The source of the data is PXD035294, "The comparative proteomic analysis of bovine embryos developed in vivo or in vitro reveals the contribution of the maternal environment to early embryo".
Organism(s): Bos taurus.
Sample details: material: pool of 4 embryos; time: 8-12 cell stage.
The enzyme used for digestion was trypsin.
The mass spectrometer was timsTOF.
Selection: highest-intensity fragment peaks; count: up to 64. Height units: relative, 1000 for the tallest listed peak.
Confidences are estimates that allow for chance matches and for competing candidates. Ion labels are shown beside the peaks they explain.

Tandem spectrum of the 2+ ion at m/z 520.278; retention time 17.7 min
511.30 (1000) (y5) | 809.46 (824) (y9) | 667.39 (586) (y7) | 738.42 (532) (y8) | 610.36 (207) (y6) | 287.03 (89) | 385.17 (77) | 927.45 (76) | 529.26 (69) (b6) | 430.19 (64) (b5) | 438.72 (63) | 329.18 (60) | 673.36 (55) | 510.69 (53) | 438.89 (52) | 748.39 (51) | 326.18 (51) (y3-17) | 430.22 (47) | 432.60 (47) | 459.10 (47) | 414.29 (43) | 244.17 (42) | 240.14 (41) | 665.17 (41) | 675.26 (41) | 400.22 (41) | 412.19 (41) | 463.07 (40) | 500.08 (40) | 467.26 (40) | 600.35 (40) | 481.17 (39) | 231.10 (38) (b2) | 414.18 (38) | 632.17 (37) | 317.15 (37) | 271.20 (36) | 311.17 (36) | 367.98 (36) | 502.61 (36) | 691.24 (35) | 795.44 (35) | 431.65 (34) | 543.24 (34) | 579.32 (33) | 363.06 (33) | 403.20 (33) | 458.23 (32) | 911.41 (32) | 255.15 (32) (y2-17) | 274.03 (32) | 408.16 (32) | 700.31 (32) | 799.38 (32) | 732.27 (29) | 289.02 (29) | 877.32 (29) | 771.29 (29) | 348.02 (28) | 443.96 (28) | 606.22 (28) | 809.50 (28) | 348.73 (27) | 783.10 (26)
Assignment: TEAAGVPAAPR
Estimated probability: 99%
Modified residues: none; Intensity explained: 61%; Bond coverage: 5 of 10; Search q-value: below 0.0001; Taxon: Bos taurus; Residues the ladder does not order: T1-E2, P7-R11